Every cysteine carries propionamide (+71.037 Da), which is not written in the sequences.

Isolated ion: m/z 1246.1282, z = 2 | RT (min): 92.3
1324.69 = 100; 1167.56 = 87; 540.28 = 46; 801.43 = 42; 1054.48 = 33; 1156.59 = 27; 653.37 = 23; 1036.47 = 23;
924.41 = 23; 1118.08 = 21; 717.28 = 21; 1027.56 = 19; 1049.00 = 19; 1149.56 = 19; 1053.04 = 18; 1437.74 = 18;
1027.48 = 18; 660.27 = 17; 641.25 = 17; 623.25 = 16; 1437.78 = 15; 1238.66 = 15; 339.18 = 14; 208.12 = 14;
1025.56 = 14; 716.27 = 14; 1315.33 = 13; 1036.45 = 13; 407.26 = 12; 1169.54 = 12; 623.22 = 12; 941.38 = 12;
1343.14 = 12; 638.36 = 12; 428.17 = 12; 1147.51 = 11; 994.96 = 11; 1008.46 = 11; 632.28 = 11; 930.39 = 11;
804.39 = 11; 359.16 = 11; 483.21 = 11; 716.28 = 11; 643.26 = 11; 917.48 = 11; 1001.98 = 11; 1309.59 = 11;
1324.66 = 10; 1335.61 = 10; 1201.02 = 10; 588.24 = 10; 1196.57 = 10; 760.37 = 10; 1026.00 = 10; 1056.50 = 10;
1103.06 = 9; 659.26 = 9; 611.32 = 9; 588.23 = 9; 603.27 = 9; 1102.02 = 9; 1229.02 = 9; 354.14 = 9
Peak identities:
- y4, 540.28
- y5 +L, 653.37
- y9, 1027.56
- y10 +E, 1156.59
- y12 +PA, 1324.69
- y13 +L, 1437.78
- y22++, 1053.04
- b7, 588.23
- b8 +A, 659.26
- b9 +G, 716.28
- b12 +GPA, 941.38
- b13 +L, 1054.48
- b14 +L, 1167.56
- b8-H2O, 641.25
- b13-H2O, 1036.47
- b14-H2O, 1149.56
Proposed peptide: EEGAGGSAGGPALLPAEGAVFLTTYR [high, 90%]
Chemical formula: C110H171N29O37 | Precursor error: +1.1 ppm | Backbone bonds with an ion: 11 of 25

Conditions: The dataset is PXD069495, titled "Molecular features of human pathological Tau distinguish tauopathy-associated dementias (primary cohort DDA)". The material is from Homo sapiens. Conditions of this sample: material: cerebral cortex; clinical group: chronic traumatic encephalopathy; extract: sarkosyl-insoluble fraction. Protein digestion was performed with trypsin. Source instrument: timsTOF Pro.